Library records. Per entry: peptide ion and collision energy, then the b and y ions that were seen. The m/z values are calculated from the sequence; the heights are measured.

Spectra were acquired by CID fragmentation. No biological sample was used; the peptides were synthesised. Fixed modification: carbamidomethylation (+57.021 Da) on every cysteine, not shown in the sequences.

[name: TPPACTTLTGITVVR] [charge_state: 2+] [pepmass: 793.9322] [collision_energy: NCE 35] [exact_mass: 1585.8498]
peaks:
mz:274.187 ab:56 y2
mz:296.160 ab:14 b3
mz:367.198 ab:28 b4
mz:373.256 ab:56 y3
mz:429.774 ab:28 y8(2+)
mz:474.303 ab:197 y4
mz:527.228 ab:85 b5
mz:530.822 ab:42 y10(2+)
mz:587.388 ab:99 y5
mz:610.837 ab:56 y11(2+)
mz:628.276 ab:85 b6
mz:644.409 ab:324 y6
mz:646.356 ab:70 y12(2+)
mz:694.882 ab:916 y13(2+)
mz:729.324 ab:183 b7
mz:743.408 ab:1000 y14(2+)
mz:745.457 ab:366 y7
mz:842.408 ab:113 b8
mz:858.541 ab:141 y8
mz:943.455 ab:141 b9
mz:959.588 ab:225 y9
mz:1000.477 ab:56 b10
mz:1060.636 ab:268 y10
mz:1113.561 ab:127 b11
mz:1214.609 ab:56 b12
mz:1220.667 ab:169 y11
mz:1291.704 ab:99 y12
mz:1313.677 ab:56 b13
mz:1388.757 ab:774 y13
mz:1412.745 ab:70 b14

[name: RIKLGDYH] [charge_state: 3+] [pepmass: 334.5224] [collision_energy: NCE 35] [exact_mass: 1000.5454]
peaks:
mz:135.600 ab:10 b2(2+)
mz:156.077 ab:180 y1
mz:199.647 ab:20 b3(2+)
mz:246.098 ab:20 y4(2+)
mz:256.189 ab:420 b4(2+)
mz:270.192 ab:210 b2
mz:284.700 ab:50 b5(2+)
mz:302.640 ab:430 y5(2+)
mz:319.140 ab:1000 y2
mz:342.214 ab:180 b6(2+)
mz:366.687 ab:20 y6(2+)
mz:398.287 ab:620 b3
mz:423.745 ab:120 b7(2+)
mz:434.167 ab:90 y3
mz:491.188 ab:580 y4
mz:511.371 ab:10 b4
mz:604.273 ab:80 y5

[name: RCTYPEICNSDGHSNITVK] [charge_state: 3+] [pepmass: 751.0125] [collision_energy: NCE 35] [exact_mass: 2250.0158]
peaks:
mz:246.181 ab:95 y2
mz:331.198 ab:95 y6(2+)
mz:339.655 ab:143 b5(2+)
mz:347.229 ab:238 y3
mz:399.727 ab:143 y7(2+)
mz:404.176 ab:48 b6(2+)
mz:418.187 ab:143 b3
mz:428.238 ab:286 y8(2+)
mz:460.313 ab:190 y4
mz:460.718 ab:95 b7(2+)
mz:485.751 ab:95 y9(2+)
mz:529.267 ab:238 y10(2+)
mz:574.356 ab:190 y5
mz:581.250 ab:428 b4
mz:586.289 ab:333 y11(2+)
mz:597.755 ab:143 b9(2+)
mz:641.271 ab:238 b10(2+)
mz:661.388 ab:571 y6
mz:666.304 ab:476 y12(2+)
mz:678.303 ab:428 b5
mz:698.785 ab:238 b11(2+)
mz:722.846 ab:1000 y13(2+)
mz:727.295 ab:428 b12(2+)
mz:787.367 ab:143 y14(2+)
mz:795.825 ab:238 b13(2+)
mz:798.447 ab:238 y7
mz:807.345 ab:952 b6
mz:835.894 ab:428 y15(2+)
mz:839.341 ab:381 b14(2+)
mz:855.468 ab:428 y8
mz:896.362 ab:524 b15(2+)
mz:917.425 ab:190 y16(2+)
mz:920.429 ab:571 b7
mz:952.904 ab:428 b16(2+)
mz:967.949 ab:143 y17(2+)
mz:970.495 ab:286 y9
mz:1003.428 ab:381 b17(2+)
mz:1047.965 ab:95 y18(2+)
mz:1052.962 ab:333 b18(2+)
mz:1057.527 ab:333 y10
mz:1080.460 ab:190 b8
mz:1171.570 ab:286 y11
mz:1281.535 ab:95 b10
mz:1331.601 ab:48 y12
mz:1396.562 ab:190 b11
mz:1453.583 ab:95 b12

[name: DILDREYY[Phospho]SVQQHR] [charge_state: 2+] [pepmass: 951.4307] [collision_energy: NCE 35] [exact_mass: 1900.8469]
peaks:
mz:312.178 ab:20 y2
mz:440.236 ab:50 y3
mz:568.295 ab:80 y4
mz:580.748 ab:10 y8(2+)
mz:613.330 ab:30 b5
mz:667.363 ab:40 y5
mz:723.320 ab:550 y10(2+)
mz:731.816 ab:30 b11(2+)
mz:742.373 ab:40 b6
mz:754.395 ab:60 y6
mz:780.833 ab:60 y11(2+)
mz:837.375 ab:80 y12(2+)
mz:864.375 ab:30 b13(2+)
mz:893.917 ab:1000 y13(2+)
mz:905.436 ab:10 b7
mz:1148.466 ab:30 b8
mz:1160.488 ab:40 y8
mz:1289.531 ab:30 y9
mz:1334.566 ab:30 b10
mz:1462.625 ab:40 b11
mz:1590.684 ab:40 b12
mz:1727.742 ab:70 b13

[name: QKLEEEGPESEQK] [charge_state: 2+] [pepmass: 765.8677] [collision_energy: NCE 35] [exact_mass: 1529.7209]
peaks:
mz:275.171 ab:10 y2
mz:491.246 ab:30 y4
mz:692.815 ab:10 b12(2+)
mz:701.838 ab:10 y12(2+)
mz:717.341 ab:40 y6
mz:757.373 ab:1000 b6
mz:774.363 ab:60 y7
mz:903.405 ab:40 y8
mz:1032.448 ab:30 y9
mz:1161.491 ab:20 y10
mz:1274.575 ab:40 y11

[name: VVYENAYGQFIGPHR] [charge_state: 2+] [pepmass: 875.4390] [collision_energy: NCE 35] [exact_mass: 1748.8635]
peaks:
mz:312.178 ab:20 y2
mz:362.207 ab:30 b3
mz:409.231 ab:210 y3
mz:466.252 ab:1000 y4
mz:491.250 ab:50 b4
mz:537.778 ab:10 y9(2+)
mz:573.296 ab:30 y10(2+)
mz:579.336 ab:330 y5
mz:605.293 ab:80 b5
mz:630.318 ab:60 y11(2+)
mz:676.330 ab:190 b6
mz:694.839 ab:100 y12(2+)
mz:726.405 ab:510 y6
mz:776.371 ab:860 y13(2+)
mz:788.383 ab:40 b14(2+)
mz:825.905 ab:120 y14(2+)
mz:839.393 ab:160 b7
mz:854.463 ab:200 y7
mz:911.485 ab:950 y8
mz:1024.473 ab:110 b9
mz:1074.548 ab:760 y9
mz:1145.585 ab:360 y10
mz:1171.542 ab:250 b10
mz:1259.628 ab:270 y11
mz:1284.626 ab:350 b11
mz:1341.647 ab:70 b12
mz:1388.671 ab:110 y12
mz:1551.734 ab:80 y13
mz:1575.759 ab:150 b14

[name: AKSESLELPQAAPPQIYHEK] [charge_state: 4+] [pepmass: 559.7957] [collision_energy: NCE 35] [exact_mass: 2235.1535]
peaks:
mz:416.214 ab:30 b4
mz:429.732 ab:30 b8(2+)
mz:460.242 ab:1000 y12(3+)
mz:478.258 ab:10 b9(2+)
mz:497.937 ab:70 y13(3+)
mz:506.267 ab:50 y8(2+)
mz:540.951 ab:20 y14(3+)
mz:542.288 ab:70 b10(2+)
mz:577.806 ab:60 b11(2+)
mz:578.646 ab:20 y15(3+)
mz:616.330 ab:20 b6
mz:641.333 ab:40 y11(2+)
mz:689.859 ab:440 y12(2+)
mz:745.373 ab:80 b7
mz:746.401 ab:60 y13(2+)
mz:810.923 ab:10 y14(2+)
mz:858.457 ab:220 b8

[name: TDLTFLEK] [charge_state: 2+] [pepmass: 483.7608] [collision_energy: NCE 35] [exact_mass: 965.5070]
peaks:
mz:147.113 ab:30 y1
mz:217.082 ab:370 b2
mz:276.155 ab:50 y2
mz:330.166 ab:110 b3
mz:375.723 ab:40 y6(2+)
mz:389.239 ab:90 y3
mz:431.214 ab:80 b4
mz:433.237 ab:10 y7(2+)
mz:536.308 ab:240 y4
mz:578.282 ab:20 b5
mz:637.356 ab:530 y5
mz:691.366 ab:30 b6
mz:750.440 ab:1000 y6
mz:820.409 ab:50 b7
mz:865.467 ab:60 y7